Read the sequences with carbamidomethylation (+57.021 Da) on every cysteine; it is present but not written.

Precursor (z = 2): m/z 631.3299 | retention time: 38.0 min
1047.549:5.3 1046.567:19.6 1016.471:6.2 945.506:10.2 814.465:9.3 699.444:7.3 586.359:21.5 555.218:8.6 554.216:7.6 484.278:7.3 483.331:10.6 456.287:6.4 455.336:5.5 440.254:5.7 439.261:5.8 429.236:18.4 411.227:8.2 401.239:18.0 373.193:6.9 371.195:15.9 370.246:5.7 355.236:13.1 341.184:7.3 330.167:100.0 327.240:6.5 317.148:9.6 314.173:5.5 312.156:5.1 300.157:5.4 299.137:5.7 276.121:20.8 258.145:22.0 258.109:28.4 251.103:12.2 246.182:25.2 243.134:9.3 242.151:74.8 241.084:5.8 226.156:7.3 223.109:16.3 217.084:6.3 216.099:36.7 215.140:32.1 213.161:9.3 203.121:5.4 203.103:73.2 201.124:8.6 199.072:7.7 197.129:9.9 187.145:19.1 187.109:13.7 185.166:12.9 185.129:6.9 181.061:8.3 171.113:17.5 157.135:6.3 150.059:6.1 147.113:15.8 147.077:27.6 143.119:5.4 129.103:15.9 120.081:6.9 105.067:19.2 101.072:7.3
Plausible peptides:
1. SQTMDIPKDVK, very high
Chemical formula: C53H92N14O19S; Error: +5.4 ppm; Intensity explained: 20%; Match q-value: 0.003; Source protein: Large ribosomal subunit protein uL6 alpha-beta domain-containing protein (AXG93_1913s1940, A0A176WLA8); Protein positions: 7-17; Taxon: Marchantia polymorpha
Explained peaks: b2 216.099, y2 246.182, y5 586.359, y9 1046.567, y1-18 129.103, y1 147.113, y8 945.506, b3 317.148, y7 814.465, b2-17 199.072, immonium Q 101.072, y6 699.444, b9 1016.471, b3-18 299.137

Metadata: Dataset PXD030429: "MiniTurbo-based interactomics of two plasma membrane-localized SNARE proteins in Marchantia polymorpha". Material from Marchantia polymorpha was analysed. Cleaved with trypsin. Mass spectrometer Q Exactive, fragmentation HCD.